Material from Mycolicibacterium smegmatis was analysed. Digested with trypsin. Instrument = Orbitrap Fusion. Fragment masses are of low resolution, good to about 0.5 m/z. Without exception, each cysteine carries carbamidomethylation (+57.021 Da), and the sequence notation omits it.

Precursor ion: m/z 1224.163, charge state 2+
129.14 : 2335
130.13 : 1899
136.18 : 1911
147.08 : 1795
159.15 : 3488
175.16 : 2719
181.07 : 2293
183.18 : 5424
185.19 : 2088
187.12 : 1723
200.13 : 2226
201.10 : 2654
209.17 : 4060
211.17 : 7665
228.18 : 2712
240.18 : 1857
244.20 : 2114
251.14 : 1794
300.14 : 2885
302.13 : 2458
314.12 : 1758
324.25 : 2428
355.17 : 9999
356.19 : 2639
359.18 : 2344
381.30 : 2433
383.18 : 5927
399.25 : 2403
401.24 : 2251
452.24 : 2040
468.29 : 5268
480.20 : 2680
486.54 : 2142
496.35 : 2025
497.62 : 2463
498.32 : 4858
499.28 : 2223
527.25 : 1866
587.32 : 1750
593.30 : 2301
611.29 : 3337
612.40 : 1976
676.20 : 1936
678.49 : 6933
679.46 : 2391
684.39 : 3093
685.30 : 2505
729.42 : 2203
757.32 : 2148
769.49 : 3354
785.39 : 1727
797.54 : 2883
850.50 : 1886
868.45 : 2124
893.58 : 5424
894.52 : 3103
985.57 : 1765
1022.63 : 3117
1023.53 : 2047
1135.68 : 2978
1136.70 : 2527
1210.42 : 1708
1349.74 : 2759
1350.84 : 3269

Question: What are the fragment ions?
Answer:
m/z 129.14: y1-H2O
m/z 147.08: y1
m/z 159.15: immonium W
m/z 183.18: a2
m/z 200.13: y2-H2O
m/z 201.10: y2-NH3
m/z 211.17: b2
m/z 324.25: b3
m/z 355.17: y3
m/z 356.19: y3 13C
m/z 381.30: b4
m/z 468.29: y4
m/z 496.35: b5
m/z 593.30: b6-H2O
m/z 611.29: b6
m/z 678.49: y6
m/z 679.46: y6 13C
m/z 797.54: b7
m/z 893.58: y9
m/z 894.52: y9 13C
m/z 1022.63: y10
m/z 1023.53: y10 13C
m/z 1135.68: y11
m/z 1136.70: y11 13C
m/z 1349.74: y13

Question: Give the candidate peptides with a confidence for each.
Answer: LPIGDDWTTVTLLEGGTPLIHAK, probability 99%

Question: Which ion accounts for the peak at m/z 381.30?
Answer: The peak at m/z 381.30 comes from b4, that is, the first 4 residues (LPIG), charge 1+.

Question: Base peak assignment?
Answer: m/z 355.17, ion y3, the last 3 residues (HAK), charge 1+.